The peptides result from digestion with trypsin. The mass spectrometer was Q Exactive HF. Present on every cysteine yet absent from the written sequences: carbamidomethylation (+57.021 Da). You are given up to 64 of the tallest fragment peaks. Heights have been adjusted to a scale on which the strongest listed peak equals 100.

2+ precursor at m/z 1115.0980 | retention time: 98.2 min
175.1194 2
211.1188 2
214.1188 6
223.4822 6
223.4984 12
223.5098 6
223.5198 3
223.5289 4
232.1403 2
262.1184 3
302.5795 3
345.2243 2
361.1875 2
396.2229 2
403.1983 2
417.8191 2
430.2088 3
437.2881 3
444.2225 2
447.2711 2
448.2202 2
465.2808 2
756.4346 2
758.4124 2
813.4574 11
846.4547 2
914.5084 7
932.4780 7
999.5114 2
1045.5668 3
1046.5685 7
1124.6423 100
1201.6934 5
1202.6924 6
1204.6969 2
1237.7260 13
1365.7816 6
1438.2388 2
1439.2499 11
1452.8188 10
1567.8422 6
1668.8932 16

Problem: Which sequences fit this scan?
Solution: VNFSITDSQIPLTGPNSIIGR
Probability correct: 0.99

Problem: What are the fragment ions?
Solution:
  175.1194 y1
  214.1188 b2
  232.1403 y2
  262.1184 internal NF
  345.2243 y3
  361.1875 b3
  430.2088 b4-H2O
  448.2202 b4
  756.4346 y7
  813.4574 y8
  914.5084 y9
  1124.6423 y11
  1237.7260 y12
  1365.7816 y13
  1452.8188 y14
  1567.8422 y15
  1668.8932 y16

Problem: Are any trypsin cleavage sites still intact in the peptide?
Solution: None were missed.